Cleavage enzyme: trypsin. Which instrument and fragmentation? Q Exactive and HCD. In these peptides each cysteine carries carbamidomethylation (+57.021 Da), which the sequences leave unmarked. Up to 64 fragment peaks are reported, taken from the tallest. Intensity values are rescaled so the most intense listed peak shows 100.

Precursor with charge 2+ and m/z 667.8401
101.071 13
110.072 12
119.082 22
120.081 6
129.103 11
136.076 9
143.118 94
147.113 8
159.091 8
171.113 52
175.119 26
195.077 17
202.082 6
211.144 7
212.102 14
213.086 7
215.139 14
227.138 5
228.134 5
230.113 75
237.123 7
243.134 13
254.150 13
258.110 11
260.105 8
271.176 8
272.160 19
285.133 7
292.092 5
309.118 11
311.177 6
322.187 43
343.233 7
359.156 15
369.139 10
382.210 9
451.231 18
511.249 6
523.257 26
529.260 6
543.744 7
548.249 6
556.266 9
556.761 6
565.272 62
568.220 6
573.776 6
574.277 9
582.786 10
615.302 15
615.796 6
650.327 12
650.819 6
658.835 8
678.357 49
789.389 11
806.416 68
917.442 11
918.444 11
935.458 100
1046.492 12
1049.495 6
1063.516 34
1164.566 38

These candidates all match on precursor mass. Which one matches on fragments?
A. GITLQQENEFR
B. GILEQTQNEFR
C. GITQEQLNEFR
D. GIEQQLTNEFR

Option C: GITQEQLNEFR.

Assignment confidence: almost certain
Annotated peaks: 101.071 is imm(Q), 120.081 is imm(F), 143.118 is a2+, 171.113 is b2+, 175.119 is y1+, 212.102 is internal-TQ-H2O, 215.139 is internal-IT, 228.134 is internal-LN, 230.113 is internal-TQ, 254.150 is b3-H2O+, 258.110 is internal-QE, 272.160 is b3+, 322.187 is y2+, 359.156 is internal-TQE, 382.210 is b4-H2O+, 451.231 is y3+, 511.249 is b5-H2O+, 523.257 is y8-H2O++, 529.260 is b5+, 548.249 is y4-NH3+, 565.272 is y4+, 573.776 is y9-H2O++, 574.277 is y9-NH3++, 582.786 is y9++, 658.835 is precursor-H2O++, 678.357 is y5+, 789.389 is y6-NH3+, 806.416 is y6+, 917.442 is y7-H2O+, 918.444 is y7-H2O+ isotope, 935.458 is y7+, 1046.492 is y8-NH3+, 1063.516 is y8+, 1164.566 is y9+